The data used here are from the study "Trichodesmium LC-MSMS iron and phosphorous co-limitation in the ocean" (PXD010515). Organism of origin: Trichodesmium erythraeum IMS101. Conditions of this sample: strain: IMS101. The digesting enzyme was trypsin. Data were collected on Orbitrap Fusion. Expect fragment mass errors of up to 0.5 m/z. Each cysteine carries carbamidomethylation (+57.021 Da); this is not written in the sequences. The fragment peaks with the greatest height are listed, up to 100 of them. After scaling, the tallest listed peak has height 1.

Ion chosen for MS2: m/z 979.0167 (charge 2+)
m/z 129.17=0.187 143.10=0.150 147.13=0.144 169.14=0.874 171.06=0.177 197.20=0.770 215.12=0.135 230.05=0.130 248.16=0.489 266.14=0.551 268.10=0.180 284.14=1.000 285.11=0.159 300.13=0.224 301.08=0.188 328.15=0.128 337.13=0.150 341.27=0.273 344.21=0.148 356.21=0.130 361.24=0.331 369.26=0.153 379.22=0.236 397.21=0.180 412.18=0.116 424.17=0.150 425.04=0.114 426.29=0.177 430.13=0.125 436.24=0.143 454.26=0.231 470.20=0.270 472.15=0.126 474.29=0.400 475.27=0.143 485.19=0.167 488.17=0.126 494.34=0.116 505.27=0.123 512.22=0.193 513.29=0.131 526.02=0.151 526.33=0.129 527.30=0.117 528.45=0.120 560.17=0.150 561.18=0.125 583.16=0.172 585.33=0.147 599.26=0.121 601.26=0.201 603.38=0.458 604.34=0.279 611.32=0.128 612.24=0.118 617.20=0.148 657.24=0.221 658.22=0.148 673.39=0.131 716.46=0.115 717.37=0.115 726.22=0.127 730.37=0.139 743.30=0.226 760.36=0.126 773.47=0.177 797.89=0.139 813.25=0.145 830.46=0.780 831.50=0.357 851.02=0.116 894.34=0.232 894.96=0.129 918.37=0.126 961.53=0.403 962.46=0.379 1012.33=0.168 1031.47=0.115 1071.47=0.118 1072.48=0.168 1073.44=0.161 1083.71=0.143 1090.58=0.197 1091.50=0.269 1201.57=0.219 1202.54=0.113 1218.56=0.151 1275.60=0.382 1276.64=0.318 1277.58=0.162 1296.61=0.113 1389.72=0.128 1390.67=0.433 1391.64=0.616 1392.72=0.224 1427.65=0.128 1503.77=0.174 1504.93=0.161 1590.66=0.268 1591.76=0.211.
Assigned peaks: 830.46 [y8]; 248.16 [y2]; 603.38 [y5]; 1390.67 [y13]; 961.53 [y9]; 474.29 [y4]; 1275.60 [y12]; 831.50 [y8 isotope]; 361.24 [y3]; 1276.64 [y12 isotope]; 1590.66 [y15]; 454.26 [b5]; 1201.57 [y11-NH3]; 1591.76 [y15 isotope]; 1090.58 [y10]; 129.17 [y1-H2O]; 268.10 [b3]; 171.06 [b2]; 773.47 [y7]; 426.29 [a5]; 1503.77 [y14]; 1504.93 [y14 isotope]; 1218.56 [y11]; 143.10 [a2]; 344.21 [y3-NH3]; 585.33 [y5-H2O]; 147.13 [y1]; 436.24 [b5-H2O]; 475.27 [y4 isotope]; 716.46 [y6]; 1202.54 [y11-NH3 isotope]
Possible peptides:
1) GIPVSLN[Deamidated]GQEMGGIELITK 95%
Mods: deamidation on N7 | Monoisotopic mass: 1956.0238 Da | Precursor error: -2.5 ppm | Explained intensity: 36% | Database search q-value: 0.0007